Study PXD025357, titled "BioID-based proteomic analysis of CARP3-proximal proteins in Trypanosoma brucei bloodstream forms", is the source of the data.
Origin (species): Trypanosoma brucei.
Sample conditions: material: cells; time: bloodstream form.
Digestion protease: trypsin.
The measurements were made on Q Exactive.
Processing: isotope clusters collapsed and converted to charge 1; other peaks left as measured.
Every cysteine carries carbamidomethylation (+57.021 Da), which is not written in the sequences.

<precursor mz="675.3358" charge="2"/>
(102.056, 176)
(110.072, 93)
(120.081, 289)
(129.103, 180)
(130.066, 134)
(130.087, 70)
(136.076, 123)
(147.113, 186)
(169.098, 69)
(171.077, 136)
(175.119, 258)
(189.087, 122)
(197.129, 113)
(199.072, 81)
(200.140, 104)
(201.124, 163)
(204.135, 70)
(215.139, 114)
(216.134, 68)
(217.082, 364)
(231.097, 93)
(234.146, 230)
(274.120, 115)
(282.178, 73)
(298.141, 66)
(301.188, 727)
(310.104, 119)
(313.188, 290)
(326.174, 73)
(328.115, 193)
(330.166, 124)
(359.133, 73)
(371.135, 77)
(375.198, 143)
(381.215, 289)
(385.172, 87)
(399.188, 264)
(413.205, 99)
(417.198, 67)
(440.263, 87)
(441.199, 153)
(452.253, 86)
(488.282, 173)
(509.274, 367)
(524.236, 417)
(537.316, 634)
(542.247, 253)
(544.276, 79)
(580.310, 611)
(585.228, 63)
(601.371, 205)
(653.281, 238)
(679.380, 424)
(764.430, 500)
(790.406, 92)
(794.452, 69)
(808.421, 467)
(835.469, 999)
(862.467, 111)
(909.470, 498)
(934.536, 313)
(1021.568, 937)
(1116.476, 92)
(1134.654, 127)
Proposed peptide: [Gln->pyro-Glu]-QSELTEVAGAFSK, probability 99%
Chemical formula: C59H92N14O22 | From protein: Syntaxin binding protein 1, putative (Tb09.160.0780, Q38FW1) | Residues: 446-458 | Measured neutral mass: 1348.657 Da | Stretches of unproven order: Q1-S2
Peak assignments:
147.113 y1
234.146 y2
381.215 y3
452.253 y4
509.274 y5
580.310 y6
679.380 y7
808.421 y8
909.470 y9
199.072 b2
328.115 b3
441.199 b4
542.247 b5
129.103 y1-H2O
130.087 y1-NH3
216.134 y2-H2O
790.406 y8-H2O
310.104 b3-H2O
524.236 b5-H2O
653.281 b6-H2O
171.077 a2
413.205 a4
330.166 int. SEL
102.056 imm E
120.081 imm F